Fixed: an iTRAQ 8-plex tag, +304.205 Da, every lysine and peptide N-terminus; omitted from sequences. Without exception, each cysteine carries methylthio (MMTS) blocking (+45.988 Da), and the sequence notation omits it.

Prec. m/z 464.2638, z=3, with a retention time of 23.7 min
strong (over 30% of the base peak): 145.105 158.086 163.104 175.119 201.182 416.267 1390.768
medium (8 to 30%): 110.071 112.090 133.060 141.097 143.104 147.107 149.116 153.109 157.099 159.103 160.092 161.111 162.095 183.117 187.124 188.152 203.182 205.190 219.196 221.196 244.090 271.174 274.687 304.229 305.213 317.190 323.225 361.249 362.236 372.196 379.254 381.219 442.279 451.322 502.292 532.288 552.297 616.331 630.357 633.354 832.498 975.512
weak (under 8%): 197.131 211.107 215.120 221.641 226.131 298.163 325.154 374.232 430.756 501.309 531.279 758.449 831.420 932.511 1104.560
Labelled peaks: 175.12 y1+, 416.27 y3+, 975.51 b6+, 317.19 b3++, 305.21 whole tag, 381.22 b4++, 616.33 b3-NH3+, 633.35 b3+, 362.24 b1+, 630.36 y5+, 271.17 y2-NH3+, 552.30 b7++, 531.28 y4+, 501.31 b2-NH3+, 430.76 b5++
Peptide: GRDQVDQLR (prob. 0.99)
Mods: only the fixed ones
Precursor mass error: +4.6 ppm
Cleavages seen: 7 of 8
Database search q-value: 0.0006
From protein: Cingulin (CGN, Q9P2M7)
Protein positions: 995-1003
Species: Homo sapiens
Measured neutral mass: 1389.770 Da

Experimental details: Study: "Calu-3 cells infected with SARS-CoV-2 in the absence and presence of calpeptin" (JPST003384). Taxonomy: Homo sapiens. Sample details: strain: Calu-3; material: cells. Proteins were cut into peptides with trypsin. MS used: TripleTOF 5600.